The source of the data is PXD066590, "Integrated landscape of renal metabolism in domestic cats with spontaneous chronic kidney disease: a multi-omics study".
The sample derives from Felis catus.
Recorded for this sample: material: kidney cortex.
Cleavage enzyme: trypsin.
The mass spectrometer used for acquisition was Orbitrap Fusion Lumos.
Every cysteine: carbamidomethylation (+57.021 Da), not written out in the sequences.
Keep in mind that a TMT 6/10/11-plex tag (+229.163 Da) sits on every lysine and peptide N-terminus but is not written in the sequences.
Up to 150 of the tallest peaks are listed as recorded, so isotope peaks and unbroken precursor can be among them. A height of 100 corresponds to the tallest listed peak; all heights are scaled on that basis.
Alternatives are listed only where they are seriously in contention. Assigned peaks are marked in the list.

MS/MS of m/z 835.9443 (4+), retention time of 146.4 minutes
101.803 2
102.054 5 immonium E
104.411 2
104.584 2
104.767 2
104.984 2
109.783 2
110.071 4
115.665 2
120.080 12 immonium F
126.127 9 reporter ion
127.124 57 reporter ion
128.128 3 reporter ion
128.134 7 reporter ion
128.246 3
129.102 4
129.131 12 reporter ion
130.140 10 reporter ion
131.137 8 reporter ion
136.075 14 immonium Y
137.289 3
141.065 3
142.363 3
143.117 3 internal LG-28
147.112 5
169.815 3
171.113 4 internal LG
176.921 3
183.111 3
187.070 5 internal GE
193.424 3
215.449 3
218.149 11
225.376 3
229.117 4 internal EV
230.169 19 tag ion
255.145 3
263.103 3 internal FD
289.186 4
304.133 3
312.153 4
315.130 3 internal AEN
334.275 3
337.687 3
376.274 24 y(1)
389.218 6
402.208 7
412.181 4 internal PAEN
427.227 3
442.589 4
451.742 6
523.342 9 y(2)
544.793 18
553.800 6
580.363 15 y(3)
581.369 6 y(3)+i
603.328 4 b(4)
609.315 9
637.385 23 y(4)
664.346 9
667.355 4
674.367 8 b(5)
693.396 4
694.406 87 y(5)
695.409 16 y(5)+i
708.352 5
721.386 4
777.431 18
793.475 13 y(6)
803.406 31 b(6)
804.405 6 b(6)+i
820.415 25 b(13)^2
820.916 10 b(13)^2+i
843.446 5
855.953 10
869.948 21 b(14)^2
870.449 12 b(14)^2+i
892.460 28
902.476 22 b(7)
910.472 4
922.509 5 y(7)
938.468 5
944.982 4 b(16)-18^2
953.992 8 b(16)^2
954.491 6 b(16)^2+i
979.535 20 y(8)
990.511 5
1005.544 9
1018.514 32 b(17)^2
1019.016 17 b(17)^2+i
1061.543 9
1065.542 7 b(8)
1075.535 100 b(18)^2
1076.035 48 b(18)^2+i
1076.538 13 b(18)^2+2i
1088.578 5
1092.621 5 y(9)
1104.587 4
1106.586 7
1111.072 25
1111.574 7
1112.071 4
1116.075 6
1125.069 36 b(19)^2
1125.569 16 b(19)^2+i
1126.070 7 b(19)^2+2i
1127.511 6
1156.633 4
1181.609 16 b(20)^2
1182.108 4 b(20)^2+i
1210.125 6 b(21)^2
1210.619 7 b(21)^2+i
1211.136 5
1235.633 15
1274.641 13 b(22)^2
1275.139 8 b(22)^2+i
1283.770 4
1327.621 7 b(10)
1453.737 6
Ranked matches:
- ASNTAEVYFDGVRVPAENVLGEVGGGFK | 99%
Chemical formula: C144[13C]8H236N36[15N]2O46 | Theoretical neutral mass: 3339.7505 Da | Bond coverage: 20 of 27 | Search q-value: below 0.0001 | From protein: Very long-chain specific acyl-CoA dehydrogenase, mitochondrial (ACADVL, A0ABI7XNW4) | Protein's organism: Felis catus